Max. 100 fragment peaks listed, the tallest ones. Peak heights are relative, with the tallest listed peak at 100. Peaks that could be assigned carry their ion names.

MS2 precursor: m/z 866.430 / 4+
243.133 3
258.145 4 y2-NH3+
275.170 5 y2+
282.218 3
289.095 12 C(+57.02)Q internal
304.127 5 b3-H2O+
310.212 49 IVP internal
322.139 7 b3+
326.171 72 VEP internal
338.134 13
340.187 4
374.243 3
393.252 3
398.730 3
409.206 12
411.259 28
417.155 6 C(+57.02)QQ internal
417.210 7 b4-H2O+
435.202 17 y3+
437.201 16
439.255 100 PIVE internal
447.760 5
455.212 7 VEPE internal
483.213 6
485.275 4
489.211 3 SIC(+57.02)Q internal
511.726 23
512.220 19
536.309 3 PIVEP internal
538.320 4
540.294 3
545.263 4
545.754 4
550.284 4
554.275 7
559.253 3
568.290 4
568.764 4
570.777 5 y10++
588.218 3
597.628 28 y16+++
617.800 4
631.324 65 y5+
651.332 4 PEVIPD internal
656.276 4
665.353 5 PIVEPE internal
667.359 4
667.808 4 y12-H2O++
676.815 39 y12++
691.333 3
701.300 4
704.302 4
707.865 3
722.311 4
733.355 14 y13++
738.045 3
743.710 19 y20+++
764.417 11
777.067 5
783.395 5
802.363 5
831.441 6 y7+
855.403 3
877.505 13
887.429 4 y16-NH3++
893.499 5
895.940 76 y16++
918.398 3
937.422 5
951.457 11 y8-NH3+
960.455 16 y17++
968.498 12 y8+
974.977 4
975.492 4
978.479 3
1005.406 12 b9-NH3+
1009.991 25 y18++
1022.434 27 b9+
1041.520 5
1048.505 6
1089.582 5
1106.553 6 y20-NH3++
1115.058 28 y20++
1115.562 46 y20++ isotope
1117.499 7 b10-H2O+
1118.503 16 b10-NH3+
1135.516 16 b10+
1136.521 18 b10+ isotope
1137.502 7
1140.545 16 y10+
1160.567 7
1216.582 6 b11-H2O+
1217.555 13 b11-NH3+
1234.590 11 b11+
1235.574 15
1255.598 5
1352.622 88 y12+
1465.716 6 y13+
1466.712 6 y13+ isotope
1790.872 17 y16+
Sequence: YASIC(+57.02)QQNGIVPIVEPEVIPDGDHSLPVC(+57.02)QK (secure)
Modifications: carbamidomethylation on C5 and carbamidomethylation on C29
Chemical formula: C151H240N40O49S2
Calculated mass: 3461.6959 Da
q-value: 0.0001
From protein: Fructose-bisphosphate aldolase (TRIADDRAFT_38271, B3S803)
Location: 171-201
Precursor neutral mass: 3461.691 Da
Order not fixed by the main ion series: Y1-S3, I4-G9, P12-I13, P16-V18, P20-D21, G22-D23, S25-L26, P27-V28, Q30-K31

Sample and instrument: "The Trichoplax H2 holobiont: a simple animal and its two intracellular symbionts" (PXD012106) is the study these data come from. This one is from Trichoplax sp. H2. Sample conditions: material: whole animals. Digestion: trypsin. Acquisition details: instrument Q Exactive, fragmentation HCD.